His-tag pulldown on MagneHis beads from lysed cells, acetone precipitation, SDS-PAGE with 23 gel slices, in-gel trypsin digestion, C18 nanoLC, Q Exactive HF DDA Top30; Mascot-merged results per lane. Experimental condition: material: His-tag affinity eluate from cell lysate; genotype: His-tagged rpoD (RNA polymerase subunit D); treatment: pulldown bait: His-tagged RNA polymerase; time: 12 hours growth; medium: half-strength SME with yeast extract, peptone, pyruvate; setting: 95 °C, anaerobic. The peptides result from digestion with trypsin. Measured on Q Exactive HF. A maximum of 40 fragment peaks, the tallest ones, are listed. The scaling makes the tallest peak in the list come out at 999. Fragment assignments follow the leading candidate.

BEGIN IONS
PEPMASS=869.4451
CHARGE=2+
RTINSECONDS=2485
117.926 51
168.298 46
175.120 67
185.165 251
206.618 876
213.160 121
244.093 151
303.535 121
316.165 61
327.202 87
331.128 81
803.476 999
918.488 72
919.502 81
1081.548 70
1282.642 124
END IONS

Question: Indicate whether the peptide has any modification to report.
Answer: The answer is no.

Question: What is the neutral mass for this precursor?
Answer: A neutral mass of 1736.876 Da follows from (m/z − 1.00728) × 2.

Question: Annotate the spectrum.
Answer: [(175.120, "y1"), (185.165, "a2"), (213.160, "b2"), (244.093, "internal-NE"), (316.165, "internal-PAF"), (327.202, "b3"), (803.476, "y7"), (918.488, "y8"), (1081.548, "y9"), (1282.642, "y11")]

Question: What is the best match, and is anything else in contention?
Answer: LVNESNYDPAFLLSR (firm)

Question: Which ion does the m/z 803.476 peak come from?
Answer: The ion at m/z 803.476 is y7, corresponding to the last 7 residues (PAFLLSR), charge 1+.